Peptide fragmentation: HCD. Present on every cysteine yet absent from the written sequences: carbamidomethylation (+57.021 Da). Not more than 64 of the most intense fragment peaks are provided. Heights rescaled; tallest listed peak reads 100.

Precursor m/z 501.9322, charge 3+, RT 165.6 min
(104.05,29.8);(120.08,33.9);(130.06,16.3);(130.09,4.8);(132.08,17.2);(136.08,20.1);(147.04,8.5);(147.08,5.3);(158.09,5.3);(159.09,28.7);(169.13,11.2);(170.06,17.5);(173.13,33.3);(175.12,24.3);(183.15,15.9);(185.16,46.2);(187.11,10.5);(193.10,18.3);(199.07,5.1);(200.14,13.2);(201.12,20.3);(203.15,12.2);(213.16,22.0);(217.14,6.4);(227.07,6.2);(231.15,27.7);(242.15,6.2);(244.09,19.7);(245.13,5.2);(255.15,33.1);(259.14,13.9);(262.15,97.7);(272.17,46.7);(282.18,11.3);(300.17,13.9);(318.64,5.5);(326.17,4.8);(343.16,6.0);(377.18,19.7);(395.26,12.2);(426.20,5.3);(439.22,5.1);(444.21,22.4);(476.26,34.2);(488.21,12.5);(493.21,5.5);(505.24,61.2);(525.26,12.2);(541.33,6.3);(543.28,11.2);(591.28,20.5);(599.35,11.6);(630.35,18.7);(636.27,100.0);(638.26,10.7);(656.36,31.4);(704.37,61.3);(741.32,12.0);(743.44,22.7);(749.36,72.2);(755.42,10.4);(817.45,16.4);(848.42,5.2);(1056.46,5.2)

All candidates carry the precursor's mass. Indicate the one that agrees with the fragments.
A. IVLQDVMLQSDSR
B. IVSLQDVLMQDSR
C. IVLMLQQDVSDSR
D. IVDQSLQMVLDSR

B

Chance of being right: 99%
What each peak is:
175.12 y1
262.15 y2
377.18 y3
505.24 y4
636.27 y5
318.64 y5 2+
749.36 y6
848.42 y7
213.16 b2
541.33 b5
656.36 b6
755.42 b7
158.09 y1-NH3
245.13 y2-NH3
488.21 y4-NH3
282.18 b3-H2O
395.26 b4-H2O
185.16 a2
173.13 int(SL-CO)
187.11 int(VS)
201.12 int(SL)
242.15 int(LQ)
244.09 int(QD)
343.16 int(QDV)
444.21 int(SLQD)
104.05 imm M